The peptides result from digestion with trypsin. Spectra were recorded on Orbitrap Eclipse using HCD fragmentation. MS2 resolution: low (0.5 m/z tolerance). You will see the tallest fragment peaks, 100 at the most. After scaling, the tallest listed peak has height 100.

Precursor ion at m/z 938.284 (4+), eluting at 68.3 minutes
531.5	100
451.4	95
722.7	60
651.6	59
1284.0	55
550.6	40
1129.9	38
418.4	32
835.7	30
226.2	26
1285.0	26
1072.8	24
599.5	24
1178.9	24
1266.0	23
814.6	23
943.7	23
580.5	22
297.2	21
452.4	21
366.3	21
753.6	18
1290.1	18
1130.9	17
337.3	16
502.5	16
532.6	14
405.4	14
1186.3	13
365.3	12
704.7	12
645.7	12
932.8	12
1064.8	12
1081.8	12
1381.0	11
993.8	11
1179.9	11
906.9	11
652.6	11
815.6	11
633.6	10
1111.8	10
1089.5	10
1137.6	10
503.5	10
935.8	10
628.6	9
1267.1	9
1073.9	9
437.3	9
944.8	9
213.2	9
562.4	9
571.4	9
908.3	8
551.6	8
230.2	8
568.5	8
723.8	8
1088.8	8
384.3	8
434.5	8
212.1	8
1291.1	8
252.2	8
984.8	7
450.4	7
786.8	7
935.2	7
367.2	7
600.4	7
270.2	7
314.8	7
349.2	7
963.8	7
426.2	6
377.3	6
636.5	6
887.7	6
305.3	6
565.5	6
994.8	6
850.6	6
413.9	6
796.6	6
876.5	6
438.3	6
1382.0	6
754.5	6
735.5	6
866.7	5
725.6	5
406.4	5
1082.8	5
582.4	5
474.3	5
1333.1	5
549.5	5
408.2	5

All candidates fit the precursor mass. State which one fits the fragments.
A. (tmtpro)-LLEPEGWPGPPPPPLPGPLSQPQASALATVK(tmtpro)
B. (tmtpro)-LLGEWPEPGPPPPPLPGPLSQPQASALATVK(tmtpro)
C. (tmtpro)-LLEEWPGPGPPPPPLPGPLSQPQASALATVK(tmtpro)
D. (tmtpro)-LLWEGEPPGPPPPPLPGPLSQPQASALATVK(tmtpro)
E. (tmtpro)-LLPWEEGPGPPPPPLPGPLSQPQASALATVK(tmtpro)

It is E, (tmtpro)-LLPWEEGPGPPPPPLPGPLSQPQASALATVK(tmtpro).

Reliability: 99%
Fragment ions:
ion	m/z
b1	418.4
y1-NH3	434.5
y1	451.4
y1 iso1	452.4
b2	531.5
b2 iso1	532.6
y2	550.6
y2 iso1	551.6
b3	628.6
y10^2	645.7
y3	651.6
y3 iso1	652.6
y4-H2O	704.7
y4	722.7
y4 iso1	723.8
b4-H2O	796.6
b4	814.6
b4 iso1	815.6
y5	835.7
y6	906.9
b15-H2O^2	932.8
y16^2	935.2
b5	943.7
b5 iso1	944.8
y7	993.8
y7 iso1	994.8
y8	1064.8
b6	1072.8
b6 iso1	1073.9
y19^2	1088.8
b7-H2O	1111.8
b7	1129.9
b7 iso1	1130.9
y20^2	1137.6
b9	1284.0
b9 iso1	1285.0
y10	1290.1
y10 iso1	1291.1
b10	1381.0
b10 iso1	1382.0